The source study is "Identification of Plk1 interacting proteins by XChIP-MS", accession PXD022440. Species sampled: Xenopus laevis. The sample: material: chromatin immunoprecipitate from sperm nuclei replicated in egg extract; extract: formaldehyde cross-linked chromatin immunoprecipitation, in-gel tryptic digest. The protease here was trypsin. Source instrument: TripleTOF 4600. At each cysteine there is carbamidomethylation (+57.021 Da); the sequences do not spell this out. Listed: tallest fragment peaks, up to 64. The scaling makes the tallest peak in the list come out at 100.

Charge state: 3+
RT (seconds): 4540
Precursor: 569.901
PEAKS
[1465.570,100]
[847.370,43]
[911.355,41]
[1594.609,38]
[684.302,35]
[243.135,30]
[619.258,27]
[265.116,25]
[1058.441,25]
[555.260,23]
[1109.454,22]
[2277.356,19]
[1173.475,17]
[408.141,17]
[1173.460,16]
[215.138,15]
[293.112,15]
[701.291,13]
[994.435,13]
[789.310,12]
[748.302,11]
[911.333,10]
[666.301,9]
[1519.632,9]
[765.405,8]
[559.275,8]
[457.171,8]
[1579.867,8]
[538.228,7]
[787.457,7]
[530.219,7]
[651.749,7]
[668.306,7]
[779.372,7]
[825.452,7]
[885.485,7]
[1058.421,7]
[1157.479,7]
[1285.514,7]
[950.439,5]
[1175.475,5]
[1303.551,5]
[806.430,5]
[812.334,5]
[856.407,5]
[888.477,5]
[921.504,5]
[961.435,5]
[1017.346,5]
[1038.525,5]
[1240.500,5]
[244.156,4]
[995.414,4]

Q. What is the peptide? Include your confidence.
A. LEYEDFYECM(+15.99)HR (99%)

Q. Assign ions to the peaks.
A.
mz,ion
215.14,a2
243.14,b2
408.14,int(YED)
619.26,y4
651.75,y9++
748.30,y5
911.36,y6
1058.42,y7
1109.45,y8-CH4SO
1173.46,y8
1465.57,y10
1594.61,y11

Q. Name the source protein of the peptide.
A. NADH dehydrogenase [ubiquinone] iron-sulfur protein 5 (ndufs5.L, Q7T0P5), residues 58 to 69.

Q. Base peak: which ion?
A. The signal at m/z 1465.570 is annotated y10: the last 10 residues (YEDFYECMHR), charge 1+.

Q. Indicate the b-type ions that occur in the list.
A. b2.